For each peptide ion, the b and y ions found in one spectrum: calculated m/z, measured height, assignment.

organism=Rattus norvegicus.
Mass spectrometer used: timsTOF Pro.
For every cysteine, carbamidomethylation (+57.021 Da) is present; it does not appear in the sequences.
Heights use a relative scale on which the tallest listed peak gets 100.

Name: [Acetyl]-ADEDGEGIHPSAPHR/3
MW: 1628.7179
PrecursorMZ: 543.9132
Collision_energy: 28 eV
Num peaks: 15
332.6799 55 y6(2+)
409.2306 57 y3
473.1514 49 b4
480.2677 58 y4
486.2621 84 y9(2+)
550.7834 69 y10(2+)
567.2997 50 y5
579.2941 44 y11(2+)
636.8076 96 y12(2+)
664.3525 79 y6
701.3289 51 y13(2+)
758.8424 100 y14(2+)
801.4114 72 y7
914.4955 69 y8
1272.6080 17 y12

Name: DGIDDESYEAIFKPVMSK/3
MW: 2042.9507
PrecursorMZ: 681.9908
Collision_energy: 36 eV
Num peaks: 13
365.1853 62 y3
464.2537 33 y4
561.3065 74 y5
689.4014 20 y6
700.3682 57 y12(2+)
764.8894 85 y13(2+)
822.4029 65 y14(2+)
836.4698 49 y7
879.9164 100 y15(2+)
949.5540 51 y8
1020.5911 10 y9
1095.4113 10 b10
1149.6337 19 y10

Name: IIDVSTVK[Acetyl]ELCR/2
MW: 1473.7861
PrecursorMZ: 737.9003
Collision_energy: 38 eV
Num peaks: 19
227.1754 51 b2
335.1496 31 y2
342.2024 79 b3
441.2708 38 b4
448.2337 6 y3
528.3028 22 b5
577.2762 21 y4
629.3505 18 b6
728.4189 31 b7
747.3818 100 y5
846.4502 53 y6
898.5244 16 b8
947.4979 34 y7
1027.5670 5 b9
1034.5299 39 y8
1133.5983 39 y9
1140.6511 22 b10
1248.6252 26 y10
1361.7094 28 y11

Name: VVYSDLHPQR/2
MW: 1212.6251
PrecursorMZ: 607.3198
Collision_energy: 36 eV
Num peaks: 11
362.2074 100 b3
400.2303 83 y3
537.2892 38 y4
564.2664 39 b5
650.3733 45 y5
677.3505 38 b6
765.4002 37 y6
814.4094 23 b7
852.4323 65 y7
1015.4955 65 y8
1114.5640 27 y9

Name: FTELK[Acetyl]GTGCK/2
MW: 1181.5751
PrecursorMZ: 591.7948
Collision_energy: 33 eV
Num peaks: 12
249.1234 60 b2
307.1435 86 y2
364.1649 65 y3
378.1660 33 b3
465.2126 56 y4
491.2500 61 b4
522.2341 84 y5
661.3555 48 b5
692.3396 100 y6
805.4236 37 y7
934.4662 61 y8
1035.5139 45 y9

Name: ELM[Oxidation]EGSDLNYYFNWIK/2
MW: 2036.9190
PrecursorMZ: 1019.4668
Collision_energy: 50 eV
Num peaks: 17
243.1339 91 b2
260.1969 77 y2
390.1693 69 b3
446.2762 12 y3
519.2119 77 b4
560.3191 100 y4
576.2334 12 b5
707.3875 55 y5
778.2924 95 b7
870.4509 84 y6
891.3764 64 b8
1005.4194 60 b9
1033.5142 64 y7
1147.5571 47 y8
1168.4827 68 b10
1375.6681 64 y10
1519.7216 63 y12

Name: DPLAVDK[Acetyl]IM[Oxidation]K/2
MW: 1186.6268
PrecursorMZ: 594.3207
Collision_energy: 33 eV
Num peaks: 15
213.0870 32 b2
294.1482 29 y2
326.1711 44 b3
397.2082 67 b4
407.2323 30 y3
496.2766 36 b5
577.3378 15 y4
611.3035 23 b6
692.3647 32 y5
781.4091 85 b7
791.4332 31 y6
862.4703 100 y7
894.4931 12 b8
975.5543 20 y8
1041.5286 15 b9

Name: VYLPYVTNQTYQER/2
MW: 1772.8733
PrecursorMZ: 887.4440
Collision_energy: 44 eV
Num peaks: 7
636.3392 43 b5
696.3311 100 y5
938.4326 95 y7
1039.4803 62 y8
1138.5487 86 y9
1398.6648 46 y11
1511.7489 54 y12

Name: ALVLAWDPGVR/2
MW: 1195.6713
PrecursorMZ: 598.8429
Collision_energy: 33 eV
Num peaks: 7
397.2809 100 b4
428.2616 73 y4
543.2885 58 y5
729.3679 92 y6
800.4050 59 y7
913.4890 62 y8
1012.5574 66 y9

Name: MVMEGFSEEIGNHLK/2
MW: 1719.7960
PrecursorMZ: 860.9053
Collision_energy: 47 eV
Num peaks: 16
231.1162 100 b2
362.1566 80 b3
397.2558 79 y3
511.2987 27 y4
568.3202 50 y5
681.4042 64 y6
695.2891 22 b6
810.4468 59 y7
939.4894 22 y8
1026.5215 91 y9
1040.4064 47 b9
1173.5898 57 y10
1230.6113 20 y11
1359.6539 57 y12
1461.6138 49 b13
1490.6945 42 y13

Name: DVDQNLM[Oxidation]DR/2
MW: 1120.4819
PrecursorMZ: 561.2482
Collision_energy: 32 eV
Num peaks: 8
290.1459 49 y2
330.1296 55 b3
437.1813 79 y3
550.2654 34 y4
572.2311 43 b5
664.3083 100 y5
792.3669 13 y6
907.3938 47 y7

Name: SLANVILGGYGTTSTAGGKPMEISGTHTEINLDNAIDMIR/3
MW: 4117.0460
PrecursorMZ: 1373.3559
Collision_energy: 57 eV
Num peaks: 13
386.2034 28 b4
485.2718 99 b5
598.3559 56 b6
718.3916 81 y6
768.4614 100 b8
947.4615 96 y8
988.5462 95 b10
1007.0071 60 y18(2+)
1045.5676 42 b11
1153.5885 79 b24(2+)
1174.5885 48 y10
1247.6631 47 b13
1565.7609 67 y30(2+)

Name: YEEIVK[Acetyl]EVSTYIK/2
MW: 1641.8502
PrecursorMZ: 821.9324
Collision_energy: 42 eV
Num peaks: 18
260.1969 14 y2
293.1132 25 b2
422.1558 100 b3
423.2602 12 y3
524.3079 20 y4
535.2399 29 b4
611.3399 25 y5
634.3083 19 b5
710.4083 19 y6
804.4138 21 b6
839.4509 37 y7
933.4564 19 b7
1009.5565 28 y8
1032.5248 13 b8
1108.6249 27 y9
1119.5569 4 b9
1221.7089 16 y10
1350.7515 10 y11